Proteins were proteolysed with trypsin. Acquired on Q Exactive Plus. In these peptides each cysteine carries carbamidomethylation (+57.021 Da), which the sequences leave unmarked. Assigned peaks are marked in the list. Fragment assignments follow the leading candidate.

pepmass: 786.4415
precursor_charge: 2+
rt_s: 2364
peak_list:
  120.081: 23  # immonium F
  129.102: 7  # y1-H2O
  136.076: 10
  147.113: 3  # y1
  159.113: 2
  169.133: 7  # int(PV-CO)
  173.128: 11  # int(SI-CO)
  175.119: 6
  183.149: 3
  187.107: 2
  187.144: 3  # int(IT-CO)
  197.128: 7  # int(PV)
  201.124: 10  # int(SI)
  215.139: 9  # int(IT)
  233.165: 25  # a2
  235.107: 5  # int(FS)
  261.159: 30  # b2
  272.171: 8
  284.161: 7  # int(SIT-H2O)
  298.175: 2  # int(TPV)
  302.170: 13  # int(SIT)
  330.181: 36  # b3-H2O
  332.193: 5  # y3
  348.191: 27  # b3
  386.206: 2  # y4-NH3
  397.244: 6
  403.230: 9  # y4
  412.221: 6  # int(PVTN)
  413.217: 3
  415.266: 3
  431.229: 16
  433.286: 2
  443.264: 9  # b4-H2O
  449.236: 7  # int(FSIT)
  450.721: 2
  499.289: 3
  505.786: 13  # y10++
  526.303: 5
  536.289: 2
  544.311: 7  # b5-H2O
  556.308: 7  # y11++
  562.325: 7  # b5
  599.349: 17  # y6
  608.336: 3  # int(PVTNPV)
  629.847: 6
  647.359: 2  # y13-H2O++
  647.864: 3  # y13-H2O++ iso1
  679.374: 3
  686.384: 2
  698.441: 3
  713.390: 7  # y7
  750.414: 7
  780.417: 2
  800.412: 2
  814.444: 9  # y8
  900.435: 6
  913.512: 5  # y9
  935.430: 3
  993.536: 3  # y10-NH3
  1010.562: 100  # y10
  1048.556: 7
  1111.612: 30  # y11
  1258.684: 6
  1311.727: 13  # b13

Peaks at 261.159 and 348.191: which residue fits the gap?
The separation is 87.032, consistent with serine (S) at residue mass 87.032.

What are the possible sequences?
LFSITPVTNPVAANK - near certain, 99%